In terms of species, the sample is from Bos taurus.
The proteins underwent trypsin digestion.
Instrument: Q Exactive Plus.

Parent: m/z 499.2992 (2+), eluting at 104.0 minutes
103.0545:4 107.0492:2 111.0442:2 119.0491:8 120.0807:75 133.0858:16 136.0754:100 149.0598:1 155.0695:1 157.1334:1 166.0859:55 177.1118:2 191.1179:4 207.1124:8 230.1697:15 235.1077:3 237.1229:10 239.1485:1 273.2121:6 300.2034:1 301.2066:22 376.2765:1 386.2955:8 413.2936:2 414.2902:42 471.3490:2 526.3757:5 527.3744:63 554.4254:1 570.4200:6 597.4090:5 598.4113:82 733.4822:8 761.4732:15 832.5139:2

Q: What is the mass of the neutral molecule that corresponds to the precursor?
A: The calculation (m/z − 1.00728) × 2 returns 996.584 Da.

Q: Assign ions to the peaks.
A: 166.0859 y1, 237.1229 y2, 301.2066 b1, 414.2902 b2, 527.3744 b3, 598.4113 b4, 761.4732 b5, 832.5139 b6, 273.2121 a1, 386.2955 a2, 570.4200 a4, 733.4822 a5, 207.1124 int AY-CO, 235.1077 int AY, 120.0807 immonium F, 136.0754 immonium Y, 230.1697 whole tag

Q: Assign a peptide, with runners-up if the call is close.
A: [TMT6plex]-ALLAYAF
Probability correct: 0.98

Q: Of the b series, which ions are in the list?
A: b1, b2, b3, b4, b5 and b6.

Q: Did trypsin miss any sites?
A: Count: 0.